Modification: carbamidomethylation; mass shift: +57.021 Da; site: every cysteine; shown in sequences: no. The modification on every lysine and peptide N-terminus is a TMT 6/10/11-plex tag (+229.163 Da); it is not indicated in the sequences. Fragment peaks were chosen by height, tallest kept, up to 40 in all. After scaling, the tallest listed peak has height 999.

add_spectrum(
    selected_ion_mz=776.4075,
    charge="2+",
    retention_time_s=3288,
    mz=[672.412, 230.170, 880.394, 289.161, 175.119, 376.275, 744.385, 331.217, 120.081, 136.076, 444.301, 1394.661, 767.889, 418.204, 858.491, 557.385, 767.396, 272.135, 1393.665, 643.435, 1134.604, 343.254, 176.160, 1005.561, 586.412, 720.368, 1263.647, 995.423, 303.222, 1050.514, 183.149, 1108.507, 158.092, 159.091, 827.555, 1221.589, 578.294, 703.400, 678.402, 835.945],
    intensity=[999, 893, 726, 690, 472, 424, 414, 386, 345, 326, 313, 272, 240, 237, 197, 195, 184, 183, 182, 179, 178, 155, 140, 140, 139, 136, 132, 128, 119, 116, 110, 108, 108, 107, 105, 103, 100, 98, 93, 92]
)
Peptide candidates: {"TLLDWFEENR": 0.99}
Monoisotopic mass: 1550.7932 Da | Share of listed intensity explained: 70% | Bond coverage: 9 of 9 | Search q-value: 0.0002 | Protein: Adenine DNA glycosylase (mutY, A0ABX6NHL4) | Protein's organism: Oceanidesulfovibrio marinus | Residues whose order the peaks leave open: none
Annotated peaks: imm F = 120.081 | y1-NH3 = 158.092 | imm W = 159.091 | y1 = 175.119 | intact tag = 230.170 | y2-NH3 = 272.135 | y2 = 289.161 | a1 = 303.222 | b1 = 331.217 | y3 = 418.204 | b2 = 444.301 | b3 = 557.385 | b4 = 672.412 | p-H2O^2 = 767.396 | p-NH3^2 = 767.889 | b5 = 858.491 | y6 = 880.394 | y7 = 995.423 | b6 = 1005.561 | y8 = 1108.507 | b7 = 1134.604 | y9 = 1221.589 | b8 = 1263.647

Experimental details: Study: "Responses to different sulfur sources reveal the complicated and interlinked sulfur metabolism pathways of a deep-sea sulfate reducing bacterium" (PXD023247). This sample is of Oceanidesulfovibrio marinus origin. Conditions of this sample: run type: fraction series; strain: CS1; material: cells. The peptides come from proteins digested with trypsin. These are HCD spectra acquired on Q Exactive Plus.